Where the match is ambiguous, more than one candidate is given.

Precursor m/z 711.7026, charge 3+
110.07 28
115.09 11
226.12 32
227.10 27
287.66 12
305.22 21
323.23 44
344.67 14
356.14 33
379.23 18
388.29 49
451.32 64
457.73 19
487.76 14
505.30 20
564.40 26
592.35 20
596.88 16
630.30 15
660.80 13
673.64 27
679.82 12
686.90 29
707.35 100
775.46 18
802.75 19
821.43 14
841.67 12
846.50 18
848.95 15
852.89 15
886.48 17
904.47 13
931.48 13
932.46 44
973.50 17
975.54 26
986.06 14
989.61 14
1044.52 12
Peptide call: (+304.21)-EASDPQPEEAD(-18.01)GGLK(+304.21)
How sure: 0.85
Mods: a TMTpro tag on the N-terminus, dehydration on D11 and a TMTpro tag on K15 | Calculated monoisotopic mass: 2132.0883 Da | Bonds covered: 8 of 14 | From protein: F-actin-capping protein subunit alpha-1 (CAPZA1, P52907) | Position in protein: 104-118 | Species: Homo sapiens | Observed mass: 2132.086 Da | Order not shown by the fragments: E1-A2, S3-D4, P5-Q6, P7-E8, D11-G13
What each peak is: whole tag = 305.22, int(PEE) = 356.14, y5-H2O++ = 379.23, y1 = 451.32, b2 = 505.30, y2 = 564.40, b4 = 707.35, y5 = 775.46, y6 = 846.50, a6 = 904.47, b6 = 932.46, y7 = 975.54

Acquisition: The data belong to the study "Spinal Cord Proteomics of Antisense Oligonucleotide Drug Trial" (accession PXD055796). Sampled organism(s): Homo sapiens. The sample: run type: fraction series; material: spinal cord tissue; extract: high-pH reversed-phase peptide fraction; fraction: 28. Protease: trypsin. Instrument: Orbitrap Astral (fragmentation by HCD).